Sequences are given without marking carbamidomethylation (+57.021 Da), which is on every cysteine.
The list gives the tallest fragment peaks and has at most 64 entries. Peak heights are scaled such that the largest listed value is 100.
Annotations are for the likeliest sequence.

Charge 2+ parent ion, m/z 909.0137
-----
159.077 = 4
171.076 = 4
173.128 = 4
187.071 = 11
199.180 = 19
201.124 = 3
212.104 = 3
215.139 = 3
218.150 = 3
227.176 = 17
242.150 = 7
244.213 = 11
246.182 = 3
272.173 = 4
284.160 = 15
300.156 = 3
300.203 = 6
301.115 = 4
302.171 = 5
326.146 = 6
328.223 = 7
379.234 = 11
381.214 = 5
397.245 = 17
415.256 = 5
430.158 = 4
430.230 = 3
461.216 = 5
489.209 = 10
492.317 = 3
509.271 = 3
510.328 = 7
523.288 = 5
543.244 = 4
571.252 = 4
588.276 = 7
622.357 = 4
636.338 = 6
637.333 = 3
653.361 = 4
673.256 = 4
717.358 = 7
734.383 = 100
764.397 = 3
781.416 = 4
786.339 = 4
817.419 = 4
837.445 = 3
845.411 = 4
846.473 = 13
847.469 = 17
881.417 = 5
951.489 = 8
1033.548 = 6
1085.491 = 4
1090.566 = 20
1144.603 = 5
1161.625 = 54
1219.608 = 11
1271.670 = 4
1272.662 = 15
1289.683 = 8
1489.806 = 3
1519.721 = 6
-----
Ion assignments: y2 +AK (218.150) | y3 +Y (381.214) | y4 +Q (509.271) | y5 +L (622.357) | y7 +SQ (837.445) | y8 +N (951.489) | y10 +PI (1161.625) | y11 +Q (1289.683) | y13 +SI (1489.806) | b2 +LI (227.176) | b3 +T (328.223) | b4 +S (415.256) | y2-NH3 (201.124) | y10-NH3 (1144.603) | y11-H2O (1271.670) | y11-NH3 (1272.662) | y11-H2O²⁺ (636.338) | b4-H2O (397.245) | b5-H2O (510.328) | a2 (199.180) | internal-ITS-H2O (284.160) | internal-ITS (302.171) | internal-TSIQ (430.230) | internal-PINSQL (653.361)
Leading candidate: LITSIQPINSQLQYAK
Assignment confidence: 0.99
Mods: none; Molecular formula: C82H137N21O25; Precursor mass error: +1.9 ppm; Backbone bonds with an ion: 11 of 15; Protein's organism: Entamoeba histolytica; Observed mass: 1816.013 Da

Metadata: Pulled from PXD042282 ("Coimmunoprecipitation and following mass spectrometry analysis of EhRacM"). The sample was sourced from Entamoeba histolytica HM-1:IMSS. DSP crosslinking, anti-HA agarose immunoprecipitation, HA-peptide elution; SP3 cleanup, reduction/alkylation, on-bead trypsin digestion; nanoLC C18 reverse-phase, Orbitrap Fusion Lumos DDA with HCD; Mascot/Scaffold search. Peptides were produced with trypsin as the protease. Analysis was carried out on Orbitrap Fusion Lumos.